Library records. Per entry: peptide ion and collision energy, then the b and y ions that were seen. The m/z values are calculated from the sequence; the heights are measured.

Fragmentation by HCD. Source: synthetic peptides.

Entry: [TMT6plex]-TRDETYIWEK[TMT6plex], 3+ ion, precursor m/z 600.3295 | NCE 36
mz=244.163 int=3 b2^2,
mz=301.677 int=25 b3^2,
mz=346.202 int=5 y3^2,
mz=366.198 int=22 b4^2,
mz=376.276 int=56 y1,
mz=416.722 int=15 b5^2,
mz=498.253 int=43 b6^2,
mz=505.318 int=65 y2,
mz=554.795 int=27 b7^2,
mz=602.346 int=5 b3,
mz=647.835 int=11 b8^2,
mz=691.398 int=100 y3,
mz=712.356 int=12 b9^2,
mz=731.389 int=3 b4,
mz=804.482 int=25 y4,
mz=832.436 int=8 b5,
mz=995.500 int=28 b6,
mz=1068.593 int=7 y6,
mz=1108.584 int=21 b7,
mz=1197.635 int=4 y7,
mz=1294.663 int=5 b8

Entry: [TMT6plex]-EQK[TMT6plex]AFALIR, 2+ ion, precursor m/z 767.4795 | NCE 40
mz=175.119 int=100 y1,
mz=288.203 int=9 y2,
mz=359.213 int=29 b1,
mz=401.287 int=7 y3,
mz=458.287 int=24 b4^2,
mz=472.324 int=11 y4,
mz=487.271 int=17 b2,
mz=524.347 int=3 y7^2,
mz=531.821 int=58 b5^2,
mz=567.340 int=77 b6^2,
mz=588.377 int=12 y8^2,
mz=619.393 int=11 y5,
mz=623.882 int=43 b7^2,
mz=680.424 int=15 b8^2,
mz=690.430 int=24 y6,
mz=844.529 int=16 b3,
mz=915.566 int=16 b4,
mz=1047.688 int=7 y7,
mz=1062.635 int=23 b5,
mz=1133.672 int=25 b6,
mz=1175.746 int=19 y8,
mz=1246.756 int=13 b7

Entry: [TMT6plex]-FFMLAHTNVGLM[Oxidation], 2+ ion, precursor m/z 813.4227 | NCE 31
mz=166.053 int=25 y1,
mz=279.137 int=10 y2,
mz=336.159 int=9 y3,
mz=377.239 int=8 b1,
mz=435.227 int=10 y4,
mz=488.767 int=26 b6^2,
mz=539.291 int=34 b7^2,
mz=596.313 int=71 b8^2,
mz=645.847 int=67 b9^2,
mz=655.348 int=9 b3,
mz=674.358 int=100 b10^2,
mz=730.900 int=35 b11^2,
mz=768.432 int=19 b4,
mz=839.469 int=45 b5,
mz=976.528 int=16 b6

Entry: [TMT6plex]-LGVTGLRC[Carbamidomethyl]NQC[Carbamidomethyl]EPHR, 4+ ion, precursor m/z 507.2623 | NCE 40
mz=156.593 int=1 y2^2,
mz=175.119 int=82 y1,
mz=205.119 int=11 y3^2,
mz=312.178 int=19 y2,
mz=343.254 int=18 b1,
mz=400.276 int=64 b2,
mz=409.231 int=100 y3,
mz=463.803 int=9 b7^2,
mz=499.344 int=41 b3,
mz=538.273 int=11 y4,
mz=543.818 int=7 b8^2,
mz=600.392 int=3 b4,
mz=600.840 int=32 b9^2,
mz=657.413 int=12 b5,
mz=664.869 int=17 b10^2,
mz=685.314 int=2 y10^2,
mz=698.304 int=14 y5,
mz=713.825 int=6 y11^2,
mz=764.349 int=6 y12^2,
mz=770.497 int=2 b6

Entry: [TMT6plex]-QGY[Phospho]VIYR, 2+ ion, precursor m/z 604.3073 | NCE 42
mz=175.119 int=100 y1,
mz=338.182 int=34 y2,
mz=358.229 int=28 b1,
mz=415.250 int=30 b2,
mz=451.266 int=9 y3,
mz=550.335 int=8 y4,
mz=658.280 int=62 b3,
mz=757.348 int=46 b4,
mz=793.364 int=2 y5,
mz=850.386 int=11 y6,
mz=870.432 int=15 b5

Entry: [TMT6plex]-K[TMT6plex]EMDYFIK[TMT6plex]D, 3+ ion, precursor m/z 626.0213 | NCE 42
mz=294.218 int=5 b1^2,
mz=358.739 int=20 b2^2,
mz=424.259 int=5 b3^2,
mz=481.773 int=100 b4^2,
mz=491.303 int=28 y2,
mz=563.304 int=23 b5^2,
mz=587.428 int=4 b1,
mz=604.387 int=14 y3,
mz=636.839 int=13 b6^2,
mz=693.381 int=4 b7^2,
mz=716.471 int=3 b2,
mz=751.455 int=9 y4,
mz=847.511 int=1 b3,
mz=914.518 int=10 y5,
mz=962.538 int=16 b4,
mz=1029.545 int=1 y6,
mz=1125.601 int=6 b5,
mz=1160.586 int=1 y7,
mz=1272.670 int=4 b6,
mz=1289.629 int=1 y8

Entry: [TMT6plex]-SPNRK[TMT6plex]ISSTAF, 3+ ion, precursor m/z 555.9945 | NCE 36
mz=166.086 int=100 y1,
mz=237.123 int=25 y2,
mz=317.202 int=50 b1,
mz=342.703 int=14 b4^2,
mz=414.255 int=8 b2,
mz=528.298 int=15 b3,
mz=621.390 int=10 b7^2,
mz=664.906 int=30 b8^2,
mz=675.391 int=88 y10^2,
mz=684.399 int=18 b4,
mz=715.430 int=60 b9^2,
mz=750.949 int=39 b10^2,
mz=982.577 int=10 y7

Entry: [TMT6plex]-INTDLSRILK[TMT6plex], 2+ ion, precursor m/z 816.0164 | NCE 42
mz=343.254 int=68 b1,
mz=376.276 int=98 y1,
mz=423.292 int=3 y5^2,
mz=457.297 int=34 b2,
mz=479.834 int=39 y6^2,
mz=489.360 int=52 y2,
mz=515.298 int=23 b7^2,
mz=537.348 int=5 y7^2,
mz=558.345 int=15 b3,
mz=571.840 int=6 b8^2,
mz=602.444 int=31 y3,
mz=628.382 int=3 b9^2,
mz=644.893 int=2 y9^2,
mz=673.372 int=100 b4,
mz=758.545 int=6 y4,
mz=786.456 int=23 b5,
mz=845.577 int=6 y5,
mz=873.488 int=15 b6,
mz=958.661 int=53 y6,
mz=1029.589 int=9 b7,
mz=1073.688 int=10 y7,
mz=1142.673 int=4 b8,
mz=1174.736 int=6 y8,
mz=1255.757 int=7 b9,
mz=1288.779 int=22 y9

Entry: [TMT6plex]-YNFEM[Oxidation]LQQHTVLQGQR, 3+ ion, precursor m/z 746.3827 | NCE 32
mz=175.119 int=24 y1,
mz=303.178 int=4 y2,
mz=360.199 int=24 y3,
mz=393.234 int=7 b1,
mz=469.762 int=24 y8^2,
mz=488.258 int=24 y4,
mz=507.276 int=20 b2,
mz=533.791 int=2 y9^2,
mz=597.821 int=2 y10^2,
mz=601.342 int=47 y5,
mz=654.345 int=33 b3,
mz=700.410 int=56 y6,
mz=718.845 int=11 b9^2,
mz=727.880 int=4 y12^2,
mz=769.369 int=16 b10^2,
mz=783.387 int=56 b4,
mz=801.458 int=100 y7,
mz=818.903 int=7 b11^2,
mz=875.445 int=9 b12^2,
mz=930.423 int=38 b5,
mz=938.517 int=71 y8,
mz=1032.015 int=7 b15^2,
mz=1043.507 int=20 b6,
mz=1066.575 int=42 y9,
mz=1171.566 int=16 b7,
mz=1194.634 int=13 y10,
mz=1299.624 int=11 b8

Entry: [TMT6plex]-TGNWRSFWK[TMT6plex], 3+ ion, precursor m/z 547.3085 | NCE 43
mz=281.681 int=1 y2^2,
mz=331.218 int=16 b1,
mz=376.276 int=100 y1,
mz=388.239 int=18 b2,
mz=422.735 int=21 b5^2,
mz=466.251 int=6 b6^2,
mz=476.782 int=3 y5^2,
mz=502.282 int=77 b3,
mz=539.785 int=4 b7^2,
mz=562.355 int=66 y2,
mz=569.822 int=5 y6^2,
mz=626.843 int=3 y7^2,
mz=632.825 int=6 b8^2,
mz=655.354 int=10 y8^2,
mz=688.362 int=19 b4,
mz=709.423 int=21 y3,
mz=796.456 int=33 y4